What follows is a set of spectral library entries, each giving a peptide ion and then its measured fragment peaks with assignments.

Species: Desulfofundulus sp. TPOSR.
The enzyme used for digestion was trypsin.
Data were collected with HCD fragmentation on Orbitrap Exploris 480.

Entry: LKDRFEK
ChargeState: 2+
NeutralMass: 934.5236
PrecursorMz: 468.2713
mzs: [101.1081,115.5272,129.1029,130.0870,147.1135,197.1656,225.1596,240.1353,242.1875,258.1475,272.1292,338.6786,339.1704,347.6811,357.2139,381.2198,393.7206,394.2119,395.2177,402.7238,403.2166,411.6595,411.7293,416.2227,419.2064,423.2259,433.2284,450.2540,451.2367,459.1842,459.2662,513.3168,548.2505,561.3170,562.3082,566.2589,579.3275,632.3888,659.3216,660.3813,661.3962,676.3445,677.3356,694.2005,694.3553,761.4357,772.4026,789.4294,789.6146,804.4357,806.4519,807.4398,822.2518,822.4504,832.4310,833.4153]
intensities: [0.01,0.01,1.00,0.13,0.20,0.01,0.04,0.01,0.07,0.02,0.02,0.02,0.01,0.01,0.03,0.02,0.02,0.03,0.06,0.09,0.14,0.02,0.38,0.02,0.01,0.03,0.01,0.02,0.03,0.01,0.24,0.04,0.03,0.01,0.01,0.11,0.14,0.03,0.02,0.04,0.02,0.18,0.12,0.02,0.86,0.07,0.02,0.35,0.01,0.05,0.03,0.21,0.02,0.38,0.02,0.01]
ion: ["immonium K",null,"y1-H2O","y1-NH3","y1",null,"b2-NH3",null,"b2","y2-H2O",null,"y5-H2O++","y5-NH3++","y5++","b3",null,null,null,"b6++","y6-H2O++","y6-NH3++",null,"y6++",null,"int(DRF)","y3",null,null,null,null,"prec-H2O++","b4","int(DRFE)","y4-H2O",null,null,"y4","a5",null,"b5",null,"y5-H2O",null,null,"y5","a6","b6-NH3","b6",null,"y6-H2O",null,null,null,"y6",null,null]
Conf.: secure, 99%

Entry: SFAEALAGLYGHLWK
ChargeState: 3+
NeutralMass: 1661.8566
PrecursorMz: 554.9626
mzs: [102.0555,110.0720,115.0510,120.0814,129.1028,130.0867,132.0815,136.0763,143.0821,147.1137,157.1346,162.0927,169.0982,171.1497,173.0934,183.1497,185.1301,187.0876,191.0859,201.0874,207.1136,211.1459,218.1517,219.0808,235.1093,245.0777,246.1249,256.1667,272.1260,274.1200,282.1808,333.1928,439.2556,488.3088,500.2496,539.7107,552.8312,588.3489,591.2371,598.7473,604.2447,613.2420,613.7542,621.2471,623.8671,640.3578,653.2653,653.7700,680.4102,694.7778,695.2811,712.3795,734.7952,735.2958,770.3922,802.4481,803.4294,827.4222,858.9839,915.5201,973.5301,975.5839,1044.5745,1104.6486]
intensities: [0.10,0.11,0.07,0.29,0.18,0.09,0.10,0.25,0.27,0.14,0.09,0.06,0.07,0.16,0.09,0.22,0.10,0.11,0.21,0.30,1.00,0.12,0.06,0.17,0.25,0.07,0.33,0.06,0.26,0.18,0.06,0.08,0.09,0.07,0.07,0.06,0.08,0.22,0.16,0.06,0.06,0.21,0.22,0.12,0.25,0.14,0.09,0.13,0.08,0.23,0.26,0.06,0.10,0.13,0.08,0.16,0.25,0.08,0.16,0.08,0.31,0.06,0.26,0.07]
ion: ["immonium E","immonium H",null,"immonium F","y1-H2O","y1-NH3",null,"immonium Y",null,"y1",null,null,null,null,null,null,null,null,null,null,"a2",null,null,null,"b2",null,null,"int(ALA)","int(AEA)",null,null,"y2",null,null,null,null,null,null,null,null,null,null,null,null,null,"y5",null,null,null,null,null,null,null,null,null,null,"y6",null,null,null,"y8",null,"y9",null]
Conf.: secure, 99%

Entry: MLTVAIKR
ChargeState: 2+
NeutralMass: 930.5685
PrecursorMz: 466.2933
mzs: [104.0532,129.1026,136.0761,172.1161,173.1296,175.1195,187.1441,201.1243,215.1395,217.1376,244.1717,245.1327,272.1611,286.1883,293.7068,303.2152,328.1702,335.2246,344.2304,346.1804,349.2218,391.7665,399.2443,400.7728,414.7429,416.2992,427.2393,448.7757,457.2881,470.3109,487.3369,497.2857,586.4053,643.4285,669.4448,670.4310,687.4532,697.4442,782.5272,800.5384,810.5245]
intensities: [0.19,0.04,0.02,0.13,0.07,0.10,0.01,0.04,0.02,0.67,0.02,0.19,0.02,0.01,0.03,0.03,0.07,0.04,0.12,0.08,0.01,0.03,0.02,0.08,0.01,0.07,0.02,0.01,0.07,0.01,0.38,0.02,0.29,0.02,0.02,0.03,1.00,0.01,0.03,0.19,0.01]
ion: ["immonium M",null,null,null,"int(TV-CO)","y1","int(LT-CO)","int(TV)","int(LT)","a2","y4++","b2","int(TVA)","y2-NH3","y5++","y2","b3-H2O","y6-H2O++","y6++","b3",null,"y7-H2O++",null,"y7++",null,"y3","b4-H2O",null,"prec-H2O++","y4-NH3","y4",null,"y5",null,"y6-H2O","y6-NH3","y6",null,"y7-H2O","y7",null]
Conf.: secure, 99%